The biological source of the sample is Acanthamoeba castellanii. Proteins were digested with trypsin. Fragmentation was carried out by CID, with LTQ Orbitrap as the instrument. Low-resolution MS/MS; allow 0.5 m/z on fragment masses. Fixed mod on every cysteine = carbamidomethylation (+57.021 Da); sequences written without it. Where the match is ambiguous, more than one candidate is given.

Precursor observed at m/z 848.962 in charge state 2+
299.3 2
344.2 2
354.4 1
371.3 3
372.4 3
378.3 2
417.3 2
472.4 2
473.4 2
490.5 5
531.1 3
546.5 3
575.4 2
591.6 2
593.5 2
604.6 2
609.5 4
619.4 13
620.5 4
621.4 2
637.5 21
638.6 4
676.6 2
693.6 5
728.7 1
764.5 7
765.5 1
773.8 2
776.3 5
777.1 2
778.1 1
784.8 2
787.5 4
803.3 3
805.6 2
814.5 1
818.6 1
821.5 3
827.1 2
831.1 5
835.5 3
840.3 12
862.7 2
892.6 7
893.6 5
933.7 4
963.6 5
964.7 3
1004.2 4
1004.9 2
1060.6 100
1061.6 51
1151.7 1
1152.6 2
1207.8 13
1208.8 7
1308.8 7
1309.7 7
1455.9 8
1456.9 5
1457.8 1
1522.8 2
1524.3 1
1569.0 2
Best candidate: KLFTFPAGAAFGSVQR
Certainty: very high
Alternatives: nothing close
Calculated monoisotopic mass: 1695.9097 Da
Intensity explained: 82%
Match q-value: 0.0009
Protein: Leucine-binding protein domain-containing protein (ACA1_109120, L8GCL7)
Measured neutral mass: 1695.909 Da
Order taken from the database: S13-R16
Annotation:
299.3 2 ?
344.2 2 ?
354.4 1 ?
371.3 3 b3-H2O
372.4 3 b3-NH3
378.3 2 ?
417.3 2 ?
472.4 2 ?
473.4 2 b4-NH3
490.5 5 b4
531.1 3 y11++
546.5 3 y5
575.4 2 ?
591.6 2 ?
593.5 2 ?
604.6 2 ?
609.5 4 a5
619.4 13 b5-H2O
620.5 4 ?
621.4 2 ?
637.5 21 b5
638.6 4 b5 M+1
676.6 2 ?
693.6 5 y6
728.7 1 ?
764.5 7 y7
765.5 1 y7 M+1
773.8 2 ?
776.3 5 ?
777.1 2 ?
778.1 1 ?
784.8 2 ?
787.5 4 b7-H2O
803.3 3 ?
805.6 2 b7
814.5 1 ?
818.6 1 ?
821.5 3 ?
827.1 2 ?
831.1 5 ?
835.5 3 y8
840.3 12 p-H2O++
862.7 2 ?
892.6 7 y9
893.6 5 y9 M+1
933.7 4 b9
963.6 5 y10
964.7 3 y10 M+1
1004.2 4 ?
1004.9 2 ?
1060.6 100 y11
1061.6 51 y11 M+1
1151.7 1 ?
1152.6 2 ?
1207.8 13 y12
1208.8 7 b12
1308.8 7 y13
1309.7 7 y13 M+1
1455.9 8 y14
1456.9 5 y14 M+1
1457.8 1 ?
1522.8 2 ?
1524.3 1 ?
1569.0 2 y15